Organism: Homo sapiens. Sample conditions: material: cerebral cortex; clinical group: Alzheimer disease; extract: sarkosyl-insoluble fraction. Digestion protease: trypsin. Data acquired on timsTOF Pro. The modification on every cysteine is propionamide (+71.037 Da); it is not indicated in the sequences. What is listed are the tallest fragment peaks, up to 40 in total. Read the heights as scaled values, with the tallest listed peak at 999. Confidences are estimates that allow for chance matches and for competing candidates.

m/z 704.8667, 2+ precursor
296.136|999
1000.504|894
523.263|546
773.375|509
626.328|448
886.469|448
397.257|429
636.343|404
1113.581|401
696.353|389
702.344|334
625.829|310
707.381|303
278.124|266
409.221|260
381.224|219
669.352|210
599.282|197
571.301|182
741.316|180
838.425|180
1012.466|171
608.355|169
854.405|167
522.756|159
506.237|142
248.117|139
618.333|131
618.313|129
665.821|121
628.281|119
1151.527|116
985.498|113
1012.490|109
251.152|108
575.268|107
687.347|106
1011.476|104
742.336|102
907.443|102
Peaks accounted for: 397.257 = y3; 571.301 = y4; 702.344 = y5; 773.375 = y6; 886.469 = y7; 1000.504 = y8; 1113.581 = y9; 625.829 = y10^2; 669.352 = y11^2; 296.136 = b3; 409.221 = b4; 523.263 = b5; 636.343 = b6; 707.381 = b7; 838.425 = b8; 1012.466 = b9; 575.268 = b10^2; 278.124 = b3-H2O; 506.237 = b5-NH3; 618.333 = b6-H2O; 381.224 = a4; 608.355 = a6; 696.353 = precursor-NH3^2; 251.152 = internal-HL; 626.328 = y10^2 13C
Proposed peptide: ASHLNLAMCHLK
Match probability: 0.99
PTMs: only the fixed ones; Elemental formula: C60H101N19O16S2; Theoretical neutral mass: 1407.7115 Da; Precursor mass error: +5.2 ppm; Share of listed intensity explained: 81%; Backbone bonds with an ion: 10 of 11; Source protein: Peptidyl-prolyl cis-trans isomerase FKBP4 (FKBP4, Q02790); Residues: 320-331; Protein's organism: Homo sapiens; Neutral mass: 1407.719 Da; Residues whose order the peaks leave open: L11-K12